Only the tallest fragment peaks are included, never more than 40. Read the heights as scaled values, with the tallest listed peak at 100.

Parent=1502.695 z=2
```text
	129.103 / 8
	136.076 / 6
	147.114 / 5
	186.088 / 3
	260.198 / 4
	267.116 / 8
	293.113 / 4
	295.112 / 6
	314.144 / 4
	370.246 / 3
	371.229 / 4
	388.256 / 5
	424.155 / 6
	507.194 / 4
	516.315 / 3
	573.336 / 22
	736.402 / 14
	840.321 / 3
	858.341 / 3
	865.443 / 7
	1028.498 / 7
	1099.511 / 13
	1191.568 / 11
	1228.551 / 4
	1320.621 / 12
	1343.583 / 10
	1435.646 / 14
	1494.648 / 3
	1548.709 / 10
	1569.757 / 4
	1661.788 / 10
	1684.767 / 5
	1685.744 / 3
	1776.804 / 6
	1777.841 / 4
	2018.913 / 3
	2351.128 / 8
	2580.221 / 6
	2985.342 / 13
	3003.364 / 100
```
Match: MYETEGFKLEDILDEYYEYGQQIK
Match confidence: 99%
Runners-up: none found
Modifications: none
Molecular formula: C137H198N28O46S
Share of listed intensity explained: 64%
Cleavages seen: 19 of 23
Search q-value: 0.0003
Protein: Adenylosuccinate synthetase (purA, P29726)
Location: 174-197
Species: Bacillus subtilis
Neutral mass: 3003.375 Da
Ions assigned: y1-H2O 129.103, imm. Y 136.076, y1 147.114, int(GQ) 186.088, y2 260.198, a2 267.116, int(YE) 293.113, b2 295.112, int(GQQ) 314.144, y3-H2O 370.246, y3-NH3 371.229, y3 388.256, b3 424.155, b4-H2O 507.194, y4 516.315, y5 573.336, y6 736.402, b7-H2O 840.321, b7 858.341, y7 865.443, y8 1028.498, b9 1099.511, y9 1191.568, b10 1228.551, y10 1320.621, b11 1343.583, y11 1435.646, y12 1548.709, b13 1569.757, y13 1661.788, b14 1684.767, y14 1776.804, y19 2351.128

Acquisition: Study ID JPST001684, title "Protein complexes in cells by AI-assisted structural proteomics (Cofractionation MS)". The biological source of the sample is Bacillus subtilis subsp. subtilis str. 168. Recorded for this sample: strain: 168. Proteolysis: trypsin. The spectra were recorded on Q Exactive.